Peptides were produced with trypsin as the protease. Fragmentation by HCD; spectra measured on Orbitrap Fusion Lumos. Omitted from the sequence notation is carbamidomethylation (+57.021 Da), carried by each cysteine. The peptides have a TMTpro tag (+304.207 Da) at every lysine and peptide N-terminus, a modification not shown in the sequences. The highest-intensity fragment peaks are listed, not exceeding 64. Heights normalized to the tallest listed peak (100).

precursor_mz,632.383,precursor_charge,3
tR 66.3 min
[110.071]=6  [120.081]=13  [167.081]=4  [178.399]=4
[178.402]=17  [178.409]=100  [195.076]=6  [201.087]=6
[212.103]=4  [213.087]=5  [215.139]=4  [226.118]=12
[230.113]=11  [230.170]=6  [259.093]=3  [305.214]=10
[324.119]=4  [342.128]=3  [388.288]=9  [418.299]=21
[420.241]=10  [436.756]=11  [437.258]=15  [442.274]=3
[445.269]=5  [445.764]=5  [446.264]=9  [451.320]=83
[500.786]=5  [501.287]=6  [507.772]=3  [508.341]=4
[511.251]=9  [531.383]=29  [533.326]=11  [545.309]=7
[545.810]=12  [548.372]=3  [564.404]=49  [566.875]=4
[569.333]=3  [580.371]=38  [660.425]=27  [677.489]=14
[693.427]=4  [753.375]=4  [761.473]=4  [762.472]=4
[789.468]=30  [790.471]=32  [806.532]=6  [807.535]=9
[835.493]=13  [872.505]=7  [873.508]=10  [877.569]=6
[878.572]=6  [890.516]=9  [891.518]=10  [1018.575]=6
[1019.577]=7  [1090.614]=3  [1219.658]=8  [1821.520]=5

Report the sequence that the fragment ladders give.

The precursor's neutral mass is 1894.127 Da, given m/z 632.383 and charge 3+.

y series read C-terminus first; origin at water plus a proton (19.018):
y1 451.320: +432.302 = K(+304.21)
y2 564.404: +113.084 = L/I
y3 677.489: +113.085 = L/I
y4 806.532: +129.043 = E
y5 877.569: +71.037 = A
Remainder from the last y ion to MH+: 1017.57 = a gap of unknown composition

b series, read from the N-terminus, starting from a proton (1.007):
b1 418.299: +417.292 = L/I with the terminal +304.21
b2 531.383: +113.084 = L/I
b3 660.425: +129.042 = E
b4 789.468: +129.043 = E
b5 890.516: +101.048 = T
b6 1018.575: +128.059 = Q

For the matched peptide, LLEETQAELLK, the calculated mass is 1894.127 Da. The ladders do not distinguish L from I.

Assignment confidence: 0.99
Fragment annotation: y1+ 451.320 | y2+ 564.404 | b4+ 789.468 | b2+ 531.383 | b3+ 660.425 | b1+ 418.299 | y3+ 677.489 | cleaved tag 305.214 | b5+ 13C 891.518 | b5+ 890.516 | b5-H2O+ 872.505 | b6+ 13C 1019.577 | b6+ 1018.575 | y5+ 13C 878.572 | y4+ 806.532 | y5+ 877.569 | a4+ 761.473